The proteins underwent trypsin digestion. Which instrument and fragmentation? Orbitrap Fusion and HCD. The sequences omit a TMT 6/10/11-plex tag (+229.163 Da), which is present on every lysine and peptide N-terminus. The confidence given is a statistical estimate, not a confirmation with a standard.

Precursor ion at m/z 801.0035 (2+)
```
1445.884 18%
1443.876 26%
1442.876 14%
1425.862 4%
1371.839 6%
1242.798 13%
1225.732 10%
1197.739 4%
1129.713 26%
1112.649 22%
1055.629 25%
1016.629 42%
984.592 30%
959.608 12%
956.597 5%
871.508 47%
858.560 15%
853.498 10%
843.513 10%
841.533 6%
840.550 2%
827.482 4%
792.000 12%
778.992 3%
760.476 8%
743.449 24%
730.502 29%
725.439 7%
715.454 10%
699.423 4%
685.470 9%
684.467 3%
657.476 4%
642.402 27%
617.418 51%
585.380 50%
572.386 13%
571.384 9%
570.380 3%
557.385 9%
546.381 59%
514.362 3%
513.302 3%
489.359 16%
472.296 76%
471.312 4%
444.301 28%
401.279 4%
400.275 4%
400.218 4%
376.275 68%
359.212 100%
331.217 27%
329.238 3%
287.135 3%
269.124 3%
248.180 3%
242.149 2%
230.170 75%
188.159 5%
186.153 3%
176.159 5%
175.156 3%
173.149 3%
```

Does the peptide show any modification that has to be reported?
No, none to report.

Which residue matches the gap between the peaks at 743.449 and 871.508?
The residue matching the gap of 128.059 is glutamine (Q), residue mass 128.059.

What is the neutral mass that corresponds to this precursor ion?
Applying (m/z − 1.00728) × 2 yields 1599.992 Da.

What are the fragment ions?
mz,ion
376.275,y1 +K
489.359,y2 +I
546.381,y3 +G
617.418,y4 +A
730.502,y5 +L
858.560,y6 +Q
959.608,y7 +T
1016.629,y8 +G
1129.713,y9 +L
1242.798,y10 +I
359.212,b1 +E
472.296,b2 +I
585.380,b3 +L
642.402,b4 +G
743.449,b5 +T
871.508,b6 +Q
984.592,b7 +L
1055.629,b8 +A
1112.649,b9 +G
1225.732,b10 +I
841.533,y6-NH3
725.439,b5-H2O
853.498,b6-H2O
331.217,a1
444.301,a2
557.385,a3
715.454,a5
843.513,a6
956.597,a7
1197.739,a10
792.000,prec-H2O^2+
242.149,internal QL
269.124,internal GTQ-H2O
287.135,internal GTQ
400.218,internal LGTQ
230.170,whole tag

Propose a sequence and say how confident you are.
EILGTQLAGIK [near certain]

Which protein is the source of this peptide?
2-amino-3-ketobutyrate coenzyme A ligase, mitochondrial (Gcat, Q9VTN9), residues 28 to 38.

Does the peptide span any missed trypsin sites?
Missed cleavages: none.